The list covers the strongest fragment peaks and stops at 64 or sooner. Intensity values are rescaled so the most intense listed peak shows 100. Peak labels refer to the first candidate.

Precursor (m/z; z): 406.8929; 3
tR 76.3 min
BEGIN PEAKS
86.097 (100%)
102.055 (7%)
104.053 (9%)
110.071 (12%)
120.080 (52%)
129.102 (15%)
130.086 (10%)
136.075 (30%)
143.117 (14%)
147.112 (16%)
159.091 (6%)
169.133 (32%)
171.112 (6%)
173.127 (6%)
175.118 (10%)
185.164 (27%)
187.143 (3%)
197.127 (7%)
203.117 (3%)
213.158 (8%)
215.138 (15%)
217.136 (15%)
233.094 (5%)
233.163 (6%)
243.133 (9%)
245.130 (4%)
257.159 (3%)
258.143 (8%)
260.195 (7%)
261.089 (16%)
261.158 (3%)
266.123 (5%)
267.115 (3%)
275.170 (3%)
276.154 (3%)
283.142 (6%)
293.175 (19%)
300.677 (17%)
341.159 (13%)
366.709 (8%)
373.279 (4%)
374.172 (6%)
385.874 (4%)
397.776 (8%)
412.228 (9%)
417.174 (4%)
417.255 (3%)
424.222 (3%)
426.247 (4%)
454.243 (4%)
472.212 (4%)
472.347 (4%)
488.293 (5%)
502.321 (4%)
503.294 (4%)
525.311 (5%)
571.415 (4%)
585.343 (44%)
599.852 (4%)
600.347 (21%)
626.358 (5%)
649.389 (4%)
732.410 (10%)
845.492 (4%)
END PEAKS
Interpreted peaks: 86.097 (L/I immonium), 120.080 (F immonium), 585.343 (y5), 293.175 (y5++), 261.089 (internal-ME), 217.136 (a2), 215.138 (internal-EL-CO), 175.118 (y1), 732.410 (y6), 104.053 (M immonium), 243.133 (internal-EL), 366.709 (y6++), 102.055 (E immonium), 374.172 (b3), 233.163 (internal-LF-CO), 488.293 (y4), 233.094 (internal-ME-CO), 845.492 (y7), 245.130 (b2), 261.158 (internal-LF), 417.255 (y3)
ID: LMELFPANKR
Probability correct: 99%
Modifications: none; Elemental formula: C55H91N15O14S; Precursor mass error: -1.8 ppm; Share of listed intensity explained: 49%; Cleavages seen: 7 of 9; Precursor neutral mass: 1217.657 Da; Residues the ladder does not order: L1-M2, N8-K9

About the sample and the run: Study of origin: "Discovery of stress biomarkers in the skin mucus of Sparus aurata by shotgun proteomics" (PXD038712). The sample was prepared from Sparus aurata. Proteins were digested with trypsin. Acquisition was done on Q Exactive.